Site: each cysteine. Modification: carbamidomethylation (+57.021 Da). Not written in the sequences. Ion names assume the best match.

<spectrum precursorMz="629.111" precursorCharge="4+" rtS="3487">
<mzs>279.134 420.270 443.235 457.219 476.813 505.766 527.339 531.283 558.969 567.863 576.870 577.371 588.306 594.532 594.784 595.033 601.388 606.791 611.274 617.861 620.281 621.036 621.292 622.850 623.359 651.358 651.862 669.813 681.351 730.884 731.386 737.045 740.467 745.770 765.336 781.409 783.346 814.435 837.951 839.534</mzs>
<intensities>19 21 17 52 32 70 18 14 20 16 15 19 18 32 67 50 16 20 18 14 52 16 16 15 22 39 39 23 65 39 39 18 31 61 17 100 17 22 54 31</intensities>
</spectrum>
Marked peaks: 279.134 is y2, 681.351 is y13(2+), 730.884 is y14(2+), 781.409 is y15(2+), 837.951 is y16(2+), 558.969 is y16(3+), 740.467 is b8, 839.534 is b9, 420.270 is b9(2+), 476.813 is b10(2+), 527.339 is b11(2+), 576.870 is b12(2+), 745.770 is b23(3+), 567.863 is b12-18(2+), 577.371 is b12(2+) iso1, 731.386 is y14(2+) iso1
Sequences that fit:
1. LAKTIGGVVITVARPAKAGPNYGPY, strong
Mods: none | Molecular formula: C116H189N31O31 | Backbone bonds with an ion: 6 of 24 | Protein: Flagellar associated protein (CHLRE_12g544450v5, A0A2K3D6N5) | Location: 731-755 | Measured neutral mass: 2512.415 Da

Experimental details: The sample material stems from Chlamydomonas reinhardtii. Co-fractionation and crosslinking mass spectrometry to discover conserved protein complexes in Chlamydomonas reinhardtii. A native cell extract was separated by size exclusion chromatography. Each fraction was crosslinked with DSSO and digested with trypsin or chymotrypsin, and each digest was run twice. Experimental condition: run type: fraction series; strain: UTEX 90; material: whole-cell native extract; treatment: DSSO crosslinking (0.5 mM, 1 hour); extract: size exclusion chromatography fraction of native extract; fraction: SEC fraction 6. The digest was prepared with chymotrypsin. Mass spectrometer Orbitrap Fusion Lumos, fragmentation CID.